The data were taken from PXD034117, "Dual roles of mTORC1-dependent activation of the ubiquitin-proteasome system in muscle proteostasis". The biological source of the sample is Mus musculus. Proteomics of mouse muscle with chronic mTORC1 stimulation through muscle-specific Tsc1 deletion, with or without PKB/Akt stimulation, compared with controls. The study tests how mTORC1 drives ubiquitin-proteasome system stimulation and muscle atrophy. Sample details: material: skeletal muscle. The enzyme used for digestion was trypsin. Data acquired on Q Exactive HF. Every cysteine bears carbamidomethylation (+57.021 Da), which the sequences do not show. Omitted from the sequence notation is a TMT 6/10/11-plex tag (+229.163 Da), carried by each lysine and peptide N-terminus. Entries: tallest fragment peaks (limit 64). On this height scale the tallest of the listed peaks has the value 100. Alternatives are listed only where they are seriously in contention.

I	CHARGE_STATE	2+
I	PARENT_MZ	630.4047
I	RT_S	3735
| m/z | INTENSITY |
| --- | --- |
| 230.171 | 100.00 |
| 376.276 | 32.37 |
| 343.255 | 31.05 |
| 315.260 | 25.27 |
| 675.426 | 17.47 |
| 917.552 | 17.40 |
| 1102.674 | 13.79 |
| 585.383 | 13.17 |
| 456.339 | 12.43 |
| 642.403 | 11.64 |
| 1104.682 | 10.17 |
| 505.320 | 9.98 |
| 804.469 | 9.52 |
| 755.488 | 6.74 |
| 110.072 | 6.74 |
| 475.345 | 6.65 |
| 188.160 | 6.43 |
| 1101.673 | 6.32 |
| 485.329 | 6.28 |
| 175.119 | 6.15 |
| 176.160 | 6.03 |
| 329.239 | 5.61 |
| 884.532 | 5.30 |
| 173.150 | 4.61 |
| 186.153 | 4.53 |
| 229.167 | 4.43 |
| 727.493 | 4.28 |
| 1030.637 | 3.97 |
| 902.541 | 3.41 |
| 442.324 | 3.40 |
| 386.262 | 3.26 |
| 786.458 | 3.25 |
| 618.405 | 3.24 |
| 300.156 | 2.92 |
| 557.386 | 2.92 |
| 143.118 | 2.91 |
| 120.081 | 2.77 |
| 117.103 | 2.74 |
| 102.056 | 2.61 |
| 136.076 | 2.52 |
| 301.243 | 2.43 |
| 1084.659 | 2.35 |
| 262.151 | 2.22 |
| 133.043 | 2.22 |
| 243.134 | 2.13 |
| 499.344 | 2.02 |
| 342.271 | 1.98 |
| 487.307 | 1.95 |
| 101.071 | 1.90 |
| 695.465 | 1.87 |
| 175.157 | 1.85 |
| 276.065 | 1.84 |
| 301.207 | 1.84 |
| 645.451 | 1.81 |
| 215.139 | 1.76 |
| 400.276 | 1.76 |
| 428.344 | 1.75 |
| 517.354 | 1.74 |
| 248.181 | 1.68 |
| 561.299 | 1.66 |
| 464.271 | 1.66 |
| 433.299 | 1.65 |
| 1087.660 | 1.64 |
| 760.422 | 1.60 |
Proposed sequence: ILEGLEK (very high)
Formula: C52[13C]8H104N10[15N]2O16; Monoisotopic mass: 1258.7902 Da; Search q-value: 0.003; Residues the ladder does not order: none
Peak identities: [(376.276, "y1"), (505.320, "y2"), (618.405, "y3"), (675.426, "y4"), (804.469, "y5"), (917.552, "y6"), (343.255, "b1"), (456.339, "b2"), (585.383, "b3"), (642.403, "b4"), (755.488, "b5"), (884.532, "b6"), (487.307, "y2-H2O"), (786.458, "y5-H2O"), (315.260, "a1"), (428.344, "a2"), (557.386, "a3"), (727.493, "a5"), (215.139, "int LE-CO"), (243.134, "int LE"), (300.156, "int LEG"), (102.056, "imm(E)"), (230.171, "intact tag")]